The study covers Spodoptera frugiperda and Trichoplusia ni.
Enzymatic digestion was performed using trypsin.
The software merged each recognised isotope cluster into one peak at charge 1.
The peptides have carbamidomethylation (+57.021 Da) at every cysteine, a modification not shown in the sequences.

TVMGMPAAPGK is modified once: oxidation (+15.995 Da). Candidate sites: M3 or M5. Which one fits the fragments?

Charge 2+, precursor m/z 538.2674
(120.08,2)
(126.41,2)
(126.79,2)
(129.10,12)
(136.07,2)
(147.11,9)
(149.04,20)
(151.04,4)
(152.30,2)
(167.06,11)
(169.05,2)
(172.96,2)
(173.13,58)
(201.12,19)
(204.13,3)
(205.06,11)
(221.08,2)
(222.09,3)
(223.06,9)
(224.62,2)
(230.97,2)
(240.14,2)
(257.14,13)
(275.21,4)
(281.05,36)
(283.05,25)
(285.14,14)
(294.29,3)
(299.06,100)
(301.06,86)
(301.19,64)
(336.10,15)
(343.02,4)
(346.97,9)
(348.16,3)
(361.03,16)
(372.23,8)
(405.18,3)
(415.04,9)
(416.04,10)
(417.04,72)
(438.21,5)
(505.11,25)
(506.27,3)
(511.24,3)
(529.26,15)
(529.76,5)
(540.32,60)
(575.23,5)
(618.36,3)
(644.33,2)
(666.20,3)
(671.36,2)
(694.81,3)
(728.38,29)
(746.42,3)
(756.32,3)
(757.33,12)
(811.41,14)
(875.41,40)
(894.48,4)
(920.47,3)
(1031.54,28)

The modification must be on M3, not on M5, to fit b3 at 348.16, b4 at 405.18 and y8 at 728.38. Answer: M3 (TVM(ox)GMPAAPGK).

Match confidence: confident
Peaks accounted for:
147.11	y1
204.13	y2
301.19	y3
372.23	y4
540.32	y6
671.36	y7
728.38	y8
875.41	y9
438.21	y9^2
201.12	b2
348.16	b3
405.18	b4
129.10	y1-18
757.33	b8-18
173.13	a2
506.27	parent-64^2
529.26	parent-18^2
529.76	parent-17^2
336.10	int. M(ox)GM